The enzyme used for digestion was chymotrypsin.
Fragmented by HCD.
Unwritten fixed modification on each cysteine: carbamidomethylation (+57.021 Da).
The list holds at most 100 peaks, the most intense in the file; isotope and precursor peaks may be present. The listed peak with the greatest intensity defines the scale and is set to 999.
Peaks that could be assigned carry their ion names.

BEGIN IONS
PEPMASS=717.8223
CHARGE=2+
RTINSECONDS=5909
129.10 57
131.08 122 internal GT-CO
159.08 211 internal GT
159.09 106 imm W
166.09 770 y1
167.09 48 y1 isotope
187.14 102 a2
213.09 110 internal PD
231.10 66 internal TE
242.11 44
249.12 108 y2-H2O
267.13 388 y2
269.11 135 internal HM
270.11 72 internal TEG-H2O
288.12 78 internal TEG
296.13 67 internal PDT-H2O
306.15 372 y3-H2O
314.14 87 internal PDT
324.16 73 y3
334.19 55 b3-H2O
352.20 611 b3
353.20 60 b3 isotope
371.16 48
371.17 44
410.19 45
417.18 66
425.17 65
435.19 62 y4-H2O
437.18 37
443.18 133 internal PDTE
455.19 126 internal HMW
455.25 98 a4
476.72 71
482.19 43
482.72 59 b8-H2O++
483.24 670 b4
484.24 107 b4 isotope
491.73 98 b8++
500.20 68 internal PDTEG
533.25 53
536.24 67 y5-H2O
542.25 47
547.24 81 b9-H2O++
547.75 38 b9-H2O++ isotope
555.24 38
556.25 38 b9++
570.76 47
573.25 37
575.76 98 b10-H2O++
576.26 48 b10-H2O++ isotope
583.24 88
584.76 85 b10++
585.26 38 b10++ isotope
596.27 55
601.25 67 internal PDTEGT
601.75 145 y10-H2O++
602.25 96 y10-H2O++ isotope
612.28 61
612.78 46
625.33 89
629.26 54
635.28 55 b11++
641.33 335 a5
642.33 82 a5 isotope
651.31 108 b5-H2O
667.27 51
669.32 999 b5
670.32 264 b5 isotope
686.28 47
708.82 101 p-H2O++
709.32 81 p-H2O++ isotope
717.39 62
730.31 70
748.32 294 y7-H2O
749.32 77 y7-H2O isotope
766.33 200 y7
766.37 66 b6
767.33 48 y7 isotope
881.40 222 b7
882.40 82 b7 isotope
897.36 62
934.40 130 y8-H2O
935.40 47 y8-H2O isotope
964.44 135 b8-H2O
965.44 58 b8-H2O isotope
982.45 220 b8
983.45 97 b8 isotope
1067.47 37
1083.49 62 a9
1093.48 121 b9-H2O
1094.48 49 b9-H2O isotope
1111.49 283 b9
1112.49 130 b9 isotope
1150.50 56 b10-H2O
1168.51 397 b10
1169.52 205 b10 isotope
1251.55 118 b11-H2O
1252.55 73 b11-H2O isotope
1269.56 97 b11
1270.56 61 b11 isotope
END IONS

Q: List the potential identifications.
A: TLHMWPDTEGTF - confident, 99%

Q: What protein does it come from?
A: Ceruloplasmin (CP, P00450), residues 684 to 695.

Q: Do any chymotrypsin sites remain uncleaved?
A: Missed cleavages: 1; C-terminal to L2.

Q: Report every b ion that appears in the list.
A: b3, b4, b5, b6, b7, b8, b9, b10 and b11.

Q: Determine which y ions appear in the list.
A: y1, y2, y3 and y7.